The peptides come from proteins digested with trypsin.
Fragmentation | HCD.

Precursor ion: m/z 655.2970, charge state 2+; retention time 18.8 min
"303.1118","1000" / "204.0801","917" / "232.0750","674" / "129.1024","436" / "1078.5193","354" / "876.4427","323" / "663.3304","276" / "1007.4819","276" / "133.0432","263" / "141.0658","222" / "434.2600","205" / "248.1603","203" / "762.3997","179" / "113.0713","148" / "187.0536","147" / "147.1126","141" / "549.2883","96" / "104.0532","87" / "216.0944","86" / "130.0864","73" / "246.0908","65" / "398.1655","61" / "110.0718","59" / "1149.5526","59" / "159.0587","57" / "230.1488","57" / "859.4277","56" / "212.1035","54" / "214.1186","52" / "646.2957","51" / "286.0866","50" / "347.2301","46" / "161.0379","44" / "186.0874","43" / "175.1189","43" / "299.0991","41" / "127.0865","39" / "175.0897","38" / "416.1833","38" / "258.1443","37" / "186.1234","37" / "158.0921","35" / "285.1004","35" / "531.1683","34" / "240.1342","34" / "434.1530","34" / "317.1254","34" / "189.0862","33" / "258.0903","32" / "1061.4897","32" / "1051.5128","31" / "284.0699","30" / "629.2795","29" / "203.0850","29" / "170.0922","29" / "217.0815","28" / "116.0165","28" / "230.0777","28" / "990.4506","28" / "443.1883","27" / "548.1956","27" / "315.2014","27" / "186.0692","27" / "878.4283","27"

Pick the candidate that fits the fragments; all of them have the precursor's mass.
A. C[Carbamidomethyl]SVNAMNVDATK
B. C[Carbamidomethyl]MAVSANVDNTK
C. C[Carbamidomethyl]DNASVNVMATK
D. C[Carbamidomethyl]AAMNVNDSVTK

Candidate D, C[Carbamidomethyl]AAMNVNDSVTK. Match counts for b and y ions: 3 for A, 3 for B, 3 for C and 15 for D.

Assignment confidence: 0.99
Ion assignments: 147.11: y1; 248.16: y2; 347.23: y3; 434.26: y4; 549.29: y5; 663.33: y6; 762.40: y7; 876.44: y8; 1007.48: y9; 1078.52: y10; 1149.55: y11; 232.08: b2; 303.11: b3; 434.15: b4; 548.20: b5; 129.10: y1-H2O; 130.09: y1-NH3; 230.15: y2-H2O; 990.45: y9-NH3; 1061.49: y10-NH3; 285.10: b3-H2O; 531.17: b5-NH3; 133.04: a1; 204.08: a2; 646.30: parent-H2O++; 175.09: int. AM-CO; 186.12: int. NV-CO; 203.09: int. AM; 214.12: int. NV; 230.08: int. ND; 246.09: int. MN; 317.13: int. AMN; 443.19: int. NVND; 104.05: Imm-M